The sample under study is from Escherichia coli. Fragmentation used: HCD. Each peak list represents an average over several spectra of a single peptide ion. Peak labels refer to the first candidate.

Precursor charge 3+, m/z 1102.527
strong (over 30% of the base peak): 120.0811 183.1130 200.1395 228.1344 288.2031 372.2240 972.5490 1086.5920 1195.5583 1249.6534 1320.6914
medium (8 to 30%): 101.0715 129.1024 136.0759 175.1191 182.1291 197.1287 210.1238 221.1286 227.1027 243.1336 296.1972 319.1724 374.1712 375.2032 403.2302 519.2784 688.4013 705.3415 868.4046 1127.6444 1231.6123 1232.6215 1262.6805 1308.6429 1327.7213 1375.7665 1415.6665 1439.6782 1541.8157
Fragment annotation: a1 101.0715, imm. F 120.0811, y1-H2O 129.1024, imm. Y 136.0759, a2 200.1395, b2-H2O 210.1238, b2 228.1344, PEF internal 374.1712, b3 375.2032, y4 519.2784, y6 705.3415, y7 868.4046, y10 1195.5583, y11 1308.6429, y24++ 1415.6665, y12 1439.6782
Likeliest peptide: QVFTPEFLQGYADELQMLAQQYADDKEK
Match confidence: 0.90
PTMs: none
Calculated mass: 3304.5598 Da
Order taken from the database: Q1-V2, P5-Q16, A19-Q21, A23-D24, D25-K28